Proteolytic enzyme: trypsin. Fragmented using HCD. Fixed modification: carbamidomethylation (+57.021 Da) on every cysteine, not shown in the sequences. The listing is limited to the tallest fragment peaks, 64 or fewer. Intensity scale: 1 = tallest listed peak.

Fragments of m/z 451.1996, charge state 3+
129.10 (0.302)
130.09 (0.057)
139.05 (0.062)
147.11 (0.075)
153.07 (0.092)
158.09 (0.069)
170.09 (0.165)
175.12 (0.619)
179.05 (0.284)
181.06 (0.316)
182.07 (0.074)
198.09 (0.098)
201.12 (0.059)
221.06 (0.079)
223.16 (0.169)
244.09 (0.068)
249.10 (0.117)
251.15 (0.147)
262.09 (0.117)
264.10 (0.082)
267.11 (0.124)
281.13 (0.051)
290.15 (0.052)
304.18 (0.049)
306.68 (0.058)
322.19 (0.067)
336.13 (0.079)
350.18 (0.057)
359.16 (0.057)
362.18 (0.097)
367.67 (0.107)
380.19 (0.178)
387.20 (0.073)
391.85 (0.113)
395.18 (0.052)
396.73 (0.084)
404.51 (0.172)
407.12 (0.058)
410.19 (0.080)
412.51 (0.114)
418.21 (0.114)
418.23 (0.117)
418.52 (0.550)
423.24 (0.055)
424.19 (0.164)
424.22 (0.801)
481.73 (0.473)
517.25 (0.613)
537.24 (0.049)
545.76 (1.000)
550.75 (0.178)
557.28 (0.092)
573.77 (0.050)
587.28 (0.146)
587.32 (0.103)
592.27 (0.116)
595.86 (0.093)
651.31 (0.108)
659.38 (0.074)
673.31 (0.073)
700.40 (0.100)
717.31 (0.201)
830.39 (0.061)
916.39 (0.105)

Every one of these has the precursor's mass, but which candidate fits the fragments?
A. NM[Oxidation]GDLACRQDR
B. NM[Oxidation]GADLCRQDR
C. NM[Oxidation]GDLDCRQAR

B. Looking at matched b and y ions, we get 7 for A, 9 for B and 4 for C.

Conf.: 99%
Interpreted peaks: 158.09 -> y1-NH3 | 175.12 -> y1 | 198.09 -> b2-CH4SO | 244.09 -> internal QD | 262.09 -> b2 | 290.15 -> y2 | 359.16 -> y5-NH3++ | 367.67 -> y5++ | 418.21 -> y3 | 424.22 -> y6++ | 481.73 -> y7++ | 517.25 -> y8++ | 537.24 -> y9-NH3++ | 545.76 -> y9++ | 557.28 -> y4-NH3 | 717.31 -> y5-NH3 | 830.39 -> y6-NH3